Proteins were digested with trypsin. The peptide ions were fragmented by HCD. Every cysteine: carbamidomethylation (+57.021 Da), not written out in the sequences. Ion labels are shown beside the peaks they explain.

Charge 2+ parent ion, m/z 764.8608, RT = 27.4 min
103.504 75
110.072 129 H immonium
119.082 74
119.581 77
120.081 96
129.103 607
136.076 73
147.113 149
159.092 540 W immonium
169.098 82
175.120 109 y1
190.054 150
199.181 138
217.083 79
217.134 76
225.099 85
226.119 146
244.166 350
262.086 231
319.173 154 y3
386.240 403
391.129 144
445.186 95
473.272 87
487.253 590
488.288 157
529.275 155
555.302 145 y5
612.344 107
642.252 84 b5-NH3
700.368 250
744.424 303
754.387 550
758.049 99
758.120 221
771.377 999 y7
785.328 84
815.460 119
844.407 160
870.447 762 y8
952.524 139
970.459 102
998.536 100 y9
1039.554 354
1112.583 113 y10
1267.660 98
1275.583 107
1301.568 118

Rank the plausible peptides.
* DDWNKVSEHVGSR - very strong, 99%

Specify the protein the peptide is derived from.
SWI/SNF complex subunit SMARCC1 (SMARCC1, Q92922, Homo sapiens), residues 640 to 652; the same sequence is also encoded elsewhere (other genes: 4).

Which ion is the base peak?
That's y7 at m/z 771.377, in other words the last 7 residues (SEHVGSR), charge 1+.

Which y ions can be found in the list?
y1, y3, y5, y7, y8, y9 and y10.

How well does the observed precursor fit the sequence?
Error in ppm: +0.3 (calculated m/z 764.8606).